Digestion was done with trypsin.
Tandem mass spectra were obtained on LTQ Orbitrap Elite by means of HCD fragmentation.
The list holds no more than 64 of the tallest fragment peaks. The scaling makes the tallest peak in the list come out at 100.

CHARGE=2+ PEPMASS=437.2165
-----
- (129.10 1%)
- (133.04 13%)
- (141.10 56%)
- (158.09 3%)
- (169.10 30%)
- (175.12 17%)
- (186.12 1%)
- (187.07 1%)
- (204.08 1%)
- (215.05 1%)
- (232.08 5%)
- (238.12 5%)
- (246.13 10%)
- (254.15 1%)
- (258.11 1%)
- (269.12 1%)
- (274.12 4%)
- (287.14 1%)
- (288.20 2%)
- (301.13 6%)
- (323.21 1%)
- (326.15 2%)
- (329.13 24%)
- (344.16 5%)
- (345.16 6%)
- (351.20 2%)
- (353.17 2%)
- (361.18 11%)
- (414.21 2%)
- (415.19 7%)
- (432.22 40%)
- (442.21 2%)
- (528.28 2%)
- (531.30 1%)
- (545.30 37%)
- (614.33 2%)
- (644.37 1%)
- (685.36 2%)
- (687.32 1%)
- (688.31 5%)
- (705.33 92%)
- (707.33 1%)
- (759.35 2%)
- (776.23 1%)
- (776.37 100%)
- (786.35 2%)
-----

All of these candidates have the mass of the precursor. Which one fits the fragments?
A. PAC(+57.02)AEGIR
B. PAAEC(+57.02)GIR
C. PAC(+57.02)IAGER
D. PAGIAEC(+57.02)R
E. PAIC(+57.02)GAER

Answer C: PAC(+57.02)IAGER. Ion types: b and y; matched: 8 for A, 6 for B, 10 for C, 5 for D and 7 for E.

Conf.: 99%
Ions assigned: 133.04 -> immonium C(cam) | 141.10 -> a2 | 158.09 -> y1-NH3 | 169.10 -> b2 | 175.12 -> y1 | 187.07 -> int GE | 204.08 -> int AC(+57.02)-CO | 232.08 -> int AC(+57.02) | 246.13 -> int C(+57.02)I-CO | 258.11 -> int AGE | 274.12 -> int C(+57.02)I | 287.14 -> y2-NH3 | 301.13 -> a3 | 329.13 -> b3 | 344.16 -> y3-NH3 | 345.16 -> int AC(+57.02)I | 353.17 -> y6 2+ | 361.18 -> y3 | 414.21 -> a4 | 415.19 -> y4-NH3 | 432.22 -> y4 | 442.21 -> b4 | 528.28 -> y5-NH3 | 545.30 -> y5 | 687.32 -> y6-H2O | 688.31 -> y6-NH3 | 705.33 -> y6 | 759.35 -> y7-NH3 | 776.37 -> y7